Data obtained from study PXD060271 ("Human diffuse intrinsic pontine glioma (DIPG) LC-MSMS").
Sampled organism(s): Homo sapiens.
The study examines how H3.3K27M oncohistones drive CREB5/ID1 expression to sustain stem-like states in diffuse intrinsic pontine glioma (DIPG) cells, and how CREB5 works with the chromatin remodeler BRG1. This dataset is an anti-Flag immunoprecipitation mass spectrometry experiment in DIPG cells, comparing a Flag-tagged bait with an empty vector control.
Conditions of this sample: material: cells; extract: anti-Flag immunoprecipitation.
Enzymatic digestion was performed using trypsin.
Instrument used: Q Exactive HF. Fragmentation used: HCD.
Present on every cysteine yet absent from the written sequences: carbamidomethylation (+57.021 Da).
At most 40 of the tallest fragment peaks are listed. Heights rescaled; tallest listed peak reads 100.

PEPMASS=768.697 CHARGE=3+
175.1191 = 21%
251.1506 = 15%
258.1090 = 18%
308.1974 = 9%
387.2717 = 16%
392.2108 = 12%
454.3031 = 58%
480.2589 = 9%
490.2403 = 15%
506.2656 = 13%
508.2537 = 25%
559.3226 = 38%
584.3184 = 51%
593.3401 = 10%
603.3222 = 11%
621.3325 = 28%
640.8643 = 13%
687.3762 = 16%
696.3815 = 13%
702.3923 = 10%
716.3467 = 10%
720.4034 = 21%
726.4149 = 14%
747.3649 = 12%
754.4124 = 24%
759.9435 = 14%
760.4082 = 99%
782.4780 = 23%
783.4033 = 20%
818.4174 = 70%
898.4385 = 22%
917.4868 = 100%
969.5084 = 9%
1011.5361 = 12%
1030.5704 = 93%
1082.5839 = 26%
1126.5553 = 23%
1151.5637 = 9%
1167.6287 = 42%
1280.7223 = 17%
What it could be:
- TGPM(ox)GHTYGFIDLDSHAEALR (highly likely)
Chemical formula: C100H150N28O33S
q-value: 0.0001
Measured neutral mass: 2303.069 Da
Order taken from the database: T1-I11, A17-L20
Ions assigned: y1 at 175.1191; y5 at 559.3226; y6 at 696.3815; y7(2+) at 392.2108; y8 at 898.4385; y9 at 1011.5361; y9(2+) at 506.2656; y10 at 1126.5553; precursor-64(3+) at 747.3649